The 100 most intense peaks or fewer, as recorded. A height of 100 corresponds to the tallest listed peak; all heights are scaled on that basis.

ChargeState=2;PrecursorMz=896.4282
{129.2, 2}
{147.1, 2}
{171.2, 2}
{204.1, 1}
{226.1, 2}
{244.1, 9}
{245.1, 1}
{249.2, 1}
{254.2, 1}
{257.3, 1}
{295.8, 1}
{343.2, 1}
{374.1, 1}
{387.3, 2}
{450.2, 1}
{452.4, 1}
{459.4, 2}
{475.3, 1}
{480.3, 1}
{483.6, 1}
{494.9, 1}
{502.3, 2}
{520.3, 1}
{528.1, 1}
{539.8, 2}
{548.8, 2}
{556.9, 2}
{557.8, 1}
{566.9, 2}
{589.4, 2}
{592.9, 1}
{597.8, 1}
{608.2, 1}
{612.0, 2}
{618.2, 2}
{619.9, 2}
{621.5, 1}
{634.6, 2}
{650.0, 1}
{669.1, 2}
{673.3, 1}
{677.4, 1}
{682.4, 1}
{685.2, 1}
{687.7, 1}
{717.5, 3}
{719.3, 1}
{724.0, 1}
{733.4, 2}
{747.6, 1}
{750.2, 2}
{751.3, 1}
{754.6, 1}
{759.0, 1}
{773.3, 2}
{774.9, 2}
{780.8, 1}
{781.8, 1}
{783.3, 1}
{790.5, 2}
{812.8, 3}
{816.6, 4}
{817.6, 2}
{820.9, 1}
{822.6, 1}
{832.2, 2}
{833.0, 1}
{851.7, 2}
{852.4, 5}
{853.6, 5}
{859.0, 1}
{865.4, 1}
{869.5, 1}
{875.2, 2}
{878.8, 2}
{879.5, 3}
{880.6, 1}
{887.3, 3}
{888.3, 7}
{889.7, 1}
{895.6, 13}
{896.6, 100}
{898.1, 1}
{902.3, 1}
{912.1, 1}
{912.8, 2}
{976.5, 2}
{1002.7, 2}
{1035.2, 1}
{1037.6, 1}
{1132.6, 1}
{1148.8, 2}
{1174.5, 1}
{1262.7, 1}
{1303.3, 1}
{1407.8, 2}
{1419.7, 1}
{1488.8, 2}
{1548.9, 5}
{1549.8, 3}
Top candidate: FRNAEVVWC[Carbamidomethyl]QEEPK
Estimated probability: 0.99
Modified residues: carbamidomethylation on C9 | Elemental formula: C79H118N22O24S | Monoisotopic mass: 1790.8410 Da | Precursor error: +0.5 ppm | Intensity explained: 16% | Bond coverage: 8 of 13 | Residues the ladder does not order: F1-R2, N3-V6, C9-Q10
What each peak is: 244.1 is y2, 1548.9 is b12, 816.6 is b7, 1549.8 is b12 isotope, 887.3 is precursor-H2O 2+, 717.5 is b6, 790.5 is y6, 129.2 is y1-H2O, 502.3 is y4, 147.1 is y1, 1002.7 is b8, 976.5 is y7, 817.6 is b7 isotope, 1488.8 is y12, 1419.7 is b11

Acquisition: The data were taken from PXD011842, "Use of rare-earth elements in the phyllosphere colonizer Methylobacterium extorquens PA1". Species sampled: Methylorubrum extorquens PA1. Conditions of this sample: strain: PA1; material: bacterial cells; setting: in planta (Arabidopsis thaliana phyllosphere). The digestion used trypsin. Fragmentation was carried out by HCD, with Orbitrap Fusion as the instrument. Fragment masses are of low resolution, good to about 0.5 m/z.